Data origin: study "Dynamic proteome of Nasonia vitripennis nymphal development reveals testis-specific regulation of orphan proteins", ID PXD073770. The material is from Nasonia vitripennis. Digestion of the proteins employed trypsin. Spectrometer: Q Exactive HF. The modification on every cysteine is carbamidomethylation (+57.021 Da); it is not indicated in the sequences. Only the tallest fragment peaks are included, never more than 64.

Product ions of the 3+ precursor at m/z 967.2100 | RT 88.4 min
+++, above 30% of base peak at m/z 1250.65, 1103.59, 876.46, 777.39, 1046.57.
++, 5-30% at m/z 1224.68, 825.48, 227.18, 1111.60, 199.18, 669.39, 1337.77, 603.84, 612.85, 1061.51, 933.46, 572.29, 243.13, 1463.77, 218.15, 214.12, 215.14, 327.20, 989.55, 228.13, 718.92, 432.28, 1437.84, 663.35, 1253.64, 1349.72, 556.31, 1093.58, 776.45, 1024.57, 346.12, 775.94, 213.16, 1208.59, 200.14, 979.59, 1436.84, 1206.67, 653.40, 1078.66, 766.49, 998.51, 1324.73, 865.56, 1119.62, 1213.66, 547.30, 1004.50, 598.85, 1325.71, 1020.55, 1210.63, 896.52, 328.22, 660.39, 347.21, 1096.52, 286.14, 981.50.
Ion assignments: y2 218.15 | y4 432.28 | y6 663.35 | y7 777.39 | y8 876.46 | y9 989.55 | y10 1046.57 | y11 1103.59 | y12 1250.65 | y13 1349.72 | y14 1463.77 | b2 227.18 | b3 328.22 | b5 572.29 | b9 1024.57 | b10 1111.60 | b10++ 556.31 | b11 1224.68 | b11++ 612.85 | b12 1337.77 | b12++ 669.39 | b13 1436.84 | b13++ 718.92 | b14++ 775.94 | b15++ 825.48 | y2-H2O 200.14 | y23-NH3++ 1213.66 | b10-H2O 1093.58 | b10-H2O++ 547.30 | b11-H2O 1206.67 | b11-H2O++ 603.84 | a2 199.18 | int(LV) 213.16 | int(VN) 214.12 | int(LT) 215.14 | int(VQ) 228.13 | int(LVN) 327.20 | int(TED) 346.12 | int(PKVQSI) 653.40 | b14++ iso1 776.45 | b13 iso1 1437.84
Likeliest peptide: ILTEDPKVQSILVNVFGGIVNCATIAK (0.90)
Mods: only the fixed ones | Matched intensity: 80% | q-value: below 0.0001 | Taxon: Nasonia vitripennis | Residues the ladder does not order: E4-D5, P6-Q9, C22-A23, T24-I25, A26-K27